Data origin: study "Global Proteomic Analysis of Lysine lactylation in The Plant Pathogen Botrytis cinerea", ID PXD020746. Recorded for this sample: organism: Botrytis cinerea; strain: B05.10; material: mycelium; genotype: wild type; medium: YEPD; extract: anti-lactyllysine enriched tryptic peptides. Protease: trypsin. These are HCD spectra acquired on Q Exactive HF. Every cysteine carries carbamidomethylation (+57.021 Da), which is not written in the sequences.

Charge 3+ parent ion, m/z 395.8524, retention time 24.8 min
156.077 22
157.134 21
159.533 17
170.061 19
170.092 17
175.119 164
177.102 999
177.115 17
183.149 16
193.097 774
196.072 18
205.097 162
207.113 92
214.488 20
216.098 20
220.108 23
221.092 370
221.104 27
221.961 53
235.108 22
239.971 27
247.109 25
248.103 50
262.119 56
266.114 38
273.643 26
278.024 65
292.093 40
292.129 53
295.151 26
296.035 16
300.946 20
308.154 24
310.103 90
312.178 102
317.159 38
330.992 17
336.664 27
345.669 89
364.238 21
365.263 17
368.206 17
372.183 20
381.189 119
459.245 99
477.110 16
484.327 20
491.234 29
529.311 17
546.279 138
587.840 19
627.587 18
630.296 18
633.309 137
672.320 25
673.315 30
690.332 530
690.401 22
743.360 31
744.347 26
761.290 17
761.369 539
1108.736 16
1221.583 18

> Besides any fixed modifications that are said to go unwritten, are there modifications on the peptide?
Modifications to report: none.

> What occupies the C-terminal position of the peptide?
R, arginine.

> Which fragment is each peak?
y1 175.119, y2 312.178, y3 459.245, y4 546.279, y4(2+) 273.643, y5 633.309, y5(2+) 317.159, y6 690.332, y6(2+) 345.669, y7 761.369, y7(2+) 381.189, y9(2+) 491.234, b2 205.097, b3 262.119, y2-NH3 295.151, y5-H2O(2+) 308.154, y6-H2O 672.320, y6-H2O(2+) 336.664, y7-H2O 743.360, y7-NH3 744.347, y7-H2O(2+) 372.183, a2 177.102, internal GY-CO 193.097, internal YA-CO 207.113, internal AGS 216.098, internal GY 221.092, internal YA 235.108, internal GYA 292.129

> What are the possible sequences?
GFGYAGSSFHR
Match probability: 99%